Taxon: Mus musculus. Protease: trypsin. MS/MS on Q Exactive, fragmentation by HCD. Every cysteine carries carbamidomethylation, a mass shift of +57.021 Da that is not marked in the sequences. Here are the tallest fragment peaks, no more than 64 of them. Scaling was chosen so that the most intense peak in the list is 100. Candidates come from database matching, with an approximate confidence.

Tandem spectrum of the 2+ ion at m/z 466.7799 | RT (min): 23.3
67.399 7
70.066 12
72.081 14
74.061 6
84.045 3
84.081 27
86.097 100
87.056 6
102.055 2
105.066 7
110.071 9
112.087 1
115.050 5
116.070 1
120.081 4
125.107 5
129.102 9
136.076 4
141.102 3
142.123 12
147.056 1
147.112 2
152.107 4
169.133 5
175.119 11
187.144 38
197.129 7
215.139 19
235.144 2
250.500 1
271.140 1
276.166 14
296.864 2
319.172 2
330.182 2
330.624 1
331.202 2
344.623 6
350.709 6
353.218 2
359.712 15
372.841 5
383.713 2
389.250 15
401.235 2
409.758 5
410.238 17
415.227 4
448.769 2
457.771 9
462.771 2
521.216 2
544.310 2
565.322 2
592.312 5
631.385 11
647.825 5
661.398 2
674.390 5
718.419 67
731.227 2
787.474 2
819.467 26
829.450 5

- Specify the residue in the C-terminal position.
  Arginine [R].

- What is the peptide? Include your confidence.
  LTSK(gg)LTR
Assignment confidence: 99%
Competing matches: -

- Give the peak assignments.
  86.097 → imm(L/I)
718.419 → y5
187.144 → a2
819.467 → y6
215.139 → b2
410.238 → y6 2+
389.250 → y3
359.712 → y5 2+
276.166 → y2
631.385 → y4
175.119 → y1
457.771 → p-H2O 2+
197.129 → b2-H2O
74.061 → imm(T)
350.709 → y5-H2O 2+
544.310 → b4
401.235 → y6-H2O 2+
112.087 → imm(R-NH3)

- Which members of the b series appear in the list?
  b2 and b4.

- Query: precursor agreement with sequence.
  m/z (calc) = 466.7798; error = +0.2 ppm.

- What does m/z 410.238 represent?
  Peak m/z 410.238 -> y6 2+: the last 6 residues (TSKLTR), charge 2+.

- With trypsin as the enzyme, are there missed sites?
  No, none.